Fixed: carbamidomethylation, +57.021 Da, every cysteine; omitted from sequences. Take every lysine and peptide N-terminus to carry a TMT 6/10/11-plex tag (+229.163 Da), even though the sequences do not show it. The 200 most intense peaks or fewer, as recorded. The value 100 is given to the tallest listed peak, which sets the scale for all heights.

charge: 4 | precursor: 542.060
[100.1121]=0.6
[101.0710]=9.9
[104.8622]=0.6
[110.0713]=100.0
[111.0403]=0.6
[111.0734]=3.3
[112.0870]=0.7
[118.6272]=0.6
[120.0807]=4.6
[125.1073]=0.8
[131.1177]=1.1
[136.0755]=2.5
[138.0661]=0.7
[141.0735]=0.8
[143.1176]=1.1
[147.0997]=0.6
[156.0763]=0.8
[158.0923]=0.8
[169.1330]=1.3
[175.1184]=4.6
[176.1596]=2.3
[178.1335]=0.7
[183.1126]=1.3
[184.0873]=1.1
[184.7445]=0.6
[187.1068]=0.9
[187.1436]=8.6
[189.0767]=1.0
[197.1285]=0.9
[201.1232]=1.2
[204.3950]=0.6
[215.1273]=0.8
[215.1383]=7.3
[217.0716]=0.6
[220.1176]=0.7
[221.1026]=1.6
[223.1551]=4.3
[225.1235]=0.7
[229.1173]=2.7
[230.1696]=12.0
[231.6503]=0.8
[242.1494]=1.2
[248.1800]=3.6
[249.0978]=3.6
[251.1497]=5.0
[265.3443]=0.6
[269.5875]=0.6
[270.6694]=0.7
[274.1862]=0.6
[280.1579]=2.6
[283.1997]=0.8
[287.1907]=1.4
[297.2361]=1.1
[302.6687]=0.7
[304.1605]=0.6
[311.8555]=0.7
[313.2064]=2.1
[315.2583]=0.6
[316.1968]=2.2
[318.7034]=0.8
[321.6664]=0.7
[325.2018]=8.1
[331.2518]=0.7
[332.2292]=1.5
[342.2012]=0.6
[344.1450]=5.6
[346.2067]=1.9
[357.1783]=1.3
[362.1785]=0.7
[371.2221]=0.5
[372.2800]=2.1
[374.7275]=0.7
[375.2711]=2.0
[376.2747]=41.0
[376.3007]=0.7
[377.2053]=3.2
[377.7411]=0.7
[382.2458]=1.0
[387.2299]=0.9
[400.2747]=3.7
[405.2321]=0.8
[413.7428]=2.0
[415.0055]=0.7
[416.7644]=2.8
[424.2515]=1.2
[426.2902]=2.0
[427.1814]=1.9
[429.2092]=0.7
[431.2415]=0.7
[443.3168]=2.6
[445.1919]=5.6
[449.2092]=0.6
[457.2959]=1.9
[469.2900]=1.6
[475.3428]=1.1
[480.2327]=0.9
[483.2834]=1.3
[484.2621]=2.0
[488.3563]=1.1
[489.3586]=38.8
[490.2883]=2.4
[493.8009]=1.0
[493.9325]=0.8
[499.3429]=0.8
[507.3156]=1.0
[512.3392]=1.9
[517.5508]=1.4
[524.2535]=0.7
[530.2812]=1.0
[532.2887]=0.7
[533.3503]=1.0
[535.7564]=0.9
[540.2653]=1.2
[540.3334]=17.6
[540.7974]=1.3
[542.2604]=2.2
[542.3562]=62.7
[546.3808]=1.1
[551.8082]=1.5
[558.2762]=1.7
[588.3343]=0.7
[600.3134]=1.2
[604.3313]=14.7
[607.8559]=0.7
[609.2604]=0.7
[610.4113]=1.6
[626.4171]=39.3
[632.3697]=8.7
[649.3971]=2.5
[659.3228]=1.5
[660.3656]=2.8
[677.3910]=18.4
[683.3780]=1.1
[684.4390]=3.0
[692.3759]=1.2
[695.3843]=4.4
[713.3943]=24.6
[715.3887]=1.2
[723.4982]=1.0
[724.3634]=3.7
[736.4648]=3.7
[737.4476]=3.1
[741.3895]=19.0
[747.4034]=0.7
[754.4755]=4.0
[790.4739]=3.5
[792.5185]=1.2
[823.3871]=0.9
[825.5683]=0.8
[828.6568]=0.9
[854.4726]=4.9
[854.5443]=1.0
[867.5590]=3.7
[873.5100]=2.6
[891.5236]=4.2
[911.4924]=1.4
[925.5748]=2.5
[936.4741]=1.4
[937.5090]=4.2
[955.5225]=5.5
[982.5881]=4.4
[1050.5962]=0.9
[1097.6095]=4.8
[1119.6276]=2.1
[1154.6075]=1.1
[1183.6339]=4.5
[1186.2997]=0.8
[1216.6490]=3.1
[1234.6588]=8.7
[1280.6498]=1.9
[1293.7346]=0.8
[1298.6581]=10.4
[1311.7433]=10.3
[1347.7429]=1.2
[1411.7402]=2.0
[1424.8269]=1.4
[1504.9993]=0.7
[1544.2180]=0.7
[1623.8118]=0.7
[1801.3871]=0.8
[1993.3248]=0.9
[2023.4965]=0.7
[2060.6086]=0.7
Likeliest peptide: M(+15.99)LNHLTLDDLQHLK
Conf.: 99%
Other possibilities: none
Mods: oxidation on M1
Monoisotopic mass: 2164.2080 Da
Share of listed intensity explained: 66%
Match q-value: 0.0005
Protein: SAM domain-containing protein (NEMVEDRAFT_v1g79910, A7RFP8)
Residues: 110-123
Taxon: Nematostella vectensis
Observed mass: 2164.211 Da
Stretches of unproven order: none
Peak annotations:
ion	m/z
y1 +K	376.2747
y2 +L	489.3586
y3 +H	626.4171
y4 +Q	754.4755
y4^2	377.7411
y5 +L	867.5590
y6 +D	982.5881
y7 +D	1097.6095
y9 +TL	1311.7433
y10 +L	1424.8269
b1 +M(+15.99)	377.2053
b2 +L	490.2883
b3 +N	604.3313
b4 +H	741.3895
b5 +L	854.4726
b6 +T	955.5225
b8 +LD	1183.6339
b9 +D	1298.6581
b10 +L	1411.7402
y4-18	736.4648
y4-17	737.4476
y6-17^2	483.2834
y9-18	1293.7346
b2-64	426.2902
b3-64	540.3334
b4-64	677.3910
b4-17	724.3634
b5-64	790.4739
b6-64	891.5236
b6-18	937.5090
b7-18	1050.5962
b8-64	1119.6276
b9-64	1234.6588
b9-18	1280.6498
b10-64	1347.7429
a4	713.3943
internal LT-28	187.1436
internal LT-18	197.1285
internal LD-28	201.1232
internal LT	215.1383
internal HL-28	223.1551
internal LD	229.1173
internal LQ	242.1494
internal HL	251.1497
internal LDD	344.1450
internal DLQ	357.1783
internal TLDD	445.1919
imm(Q)	101.0710
imm(H)	110.0713
whole tag	230.1696
imm(H) iso1	111.0734

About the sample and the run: Derived from Nematostella vectensis. The sample: material: decellularized mesoglea (extracellular matrix). The peptides result from digestion with trypsin. Acquired on Q Exactive.